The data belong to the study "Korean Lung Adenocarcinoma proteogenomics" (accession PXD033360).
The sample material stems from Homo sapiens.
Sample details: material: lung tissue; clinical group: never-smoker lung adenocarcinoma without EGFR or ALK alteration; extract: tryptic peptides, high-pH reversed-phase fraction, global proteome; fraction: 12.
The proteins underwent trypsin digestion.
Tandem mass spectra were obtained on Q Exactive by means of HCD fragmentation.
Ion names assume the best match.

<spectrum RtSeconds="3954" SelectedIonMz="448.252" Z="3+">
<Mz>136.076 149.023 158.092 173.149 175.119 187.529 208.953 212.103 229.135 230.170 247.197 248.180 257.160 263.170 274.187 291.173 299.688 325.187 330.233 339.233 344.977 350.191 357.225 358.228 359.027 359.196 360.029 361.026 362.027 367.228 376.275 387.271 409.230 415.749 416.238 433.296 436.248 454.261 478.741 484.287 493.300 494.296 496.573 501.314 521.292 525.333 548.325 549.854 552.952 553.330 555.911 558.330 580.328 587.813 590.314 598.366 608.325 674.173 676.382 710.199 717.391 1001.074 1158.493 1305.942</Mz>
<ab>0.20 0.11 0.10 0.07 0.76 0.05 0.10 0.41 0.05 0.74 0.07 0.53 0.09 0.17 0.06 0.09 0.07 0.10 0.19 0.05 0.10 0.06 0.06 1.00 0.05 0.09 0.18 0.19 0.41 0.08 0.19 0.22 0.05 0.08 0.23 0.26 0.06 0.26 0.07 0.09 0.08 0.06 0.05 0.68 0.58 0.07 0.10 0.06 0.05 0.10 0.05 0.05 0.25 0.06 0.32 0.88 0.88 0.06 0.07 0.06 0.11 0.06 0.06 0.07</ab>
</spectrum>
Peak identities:
| m/z | ion |
|---|---|
| 175.12 | y1+ +R |
| 274.19 | y2+ +V |
| 387.27 | y3+ +I |
| 501.31 | y4+ +N |
| 598.37 | y5+ +P |
| 299.69 | y5++ |
| 358.23 | b1+ +(+229.16)-Q |
| 521.29 | b2+ +Y |
| 608.33 | b3+ +S |
| 478.74 | b6++ +HPN |
| 158.09 | y1-NH3+ |
| 257.16 | y2-NH3+ |
| 484.29 | y4-NH3+ |
| 291.17 | y5-NH3++ |
| 590.31 | b3-H2O+ |
| 330.23 | a1+ |
| 493.30 | a2+ |
| 580.33 | a3+ |
| 212.10 | int(PN) |
| 325.19 | int(PNI) |
| 136.08 | imm(Y) |
| 230.17 | whole tag |
ID: (+229.16)-QYSHPNIVR (almost certain)
Chemical formula: C57[13C]4H96N17[15N]O16
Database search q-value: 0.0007
From protein: Tyrosine-protein kinase Fes/Fps (FES, P07332)
Protein positions: 613-621